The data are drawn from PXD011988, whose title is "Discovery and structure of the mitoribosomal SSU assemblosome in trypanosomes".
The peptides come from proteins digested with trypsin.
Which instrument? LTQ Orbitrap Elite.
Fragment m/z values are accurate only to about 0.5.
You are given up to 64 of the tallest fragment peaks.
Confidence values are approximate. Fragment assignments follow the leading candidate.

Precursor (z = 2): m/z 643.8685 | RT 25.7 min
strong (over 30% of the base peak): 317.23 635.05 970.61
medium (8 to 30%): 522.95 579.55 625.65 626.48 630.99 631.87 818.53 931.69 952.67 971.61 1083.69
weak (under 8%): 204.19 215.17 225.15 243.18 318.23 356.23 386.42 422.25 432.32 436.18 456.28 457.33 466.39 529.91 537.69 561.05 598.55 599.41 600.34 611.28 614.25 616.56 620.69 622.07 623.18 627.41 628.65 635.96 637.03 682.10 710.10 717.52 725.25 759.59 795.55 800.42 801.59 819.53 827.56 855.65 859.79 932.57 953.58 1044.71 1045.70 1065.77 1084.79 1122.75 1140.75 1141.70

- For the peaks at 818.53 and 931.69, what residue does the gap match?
  The peaks are 113.16 apart, matching leucine or isoleucine (L/I) with residue mass 113.08.

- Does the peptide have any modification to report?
  No, none to report.

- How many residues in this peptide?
  It has 11 residues.

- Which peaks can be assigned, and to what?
  y_2 +GK 204.19, y_3 +L 317.23, y_4 +D 432.32, y_6 +RE 717.52, y_7 +T 818.53, y_8 +L 931.69, y_8++ 466.39, y_9 +L 1044.71, y_9++ 522.95, y_10++ +L 579.55, b_2 +EL 243.18, b_3 +L 356.23, b_7 855.65, b_8 +D 970.61, b_9 +L 1083.69, y_7-H2O 800.42, b_2-H2O 225.15, b_8-H2O 952.67, b_9-H2O 1065.77, b_10-H2O 1122.75, a_2 215.17, a_7 827.56, p-H2O++ 635.05, y_7 M+1 819.53, y_8 M+1 932.57, b_8 M+1 971.61, y_9 M+1 1045.70, b_9 M+1 1084.79

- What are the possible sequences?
  ELLLTREDLGK, probability 99%

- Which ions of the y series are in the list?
  y2, y3, y4, y6, y7, y8, y9 and y10.

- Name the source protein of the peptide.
  Mitochondrial RNA binding complex 1 subunit (Tb04.1D20.380, Q57Y19), residues 877 to 887; it is shared, with other genes numbering 1.

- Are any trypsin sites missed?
  Yes, 1; the enzyme did not cut after R6.

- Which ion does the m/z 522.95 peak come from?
  mz=522.95; ion=y_9++; description=the last 9 residues (LLTREDLGK), charge 2+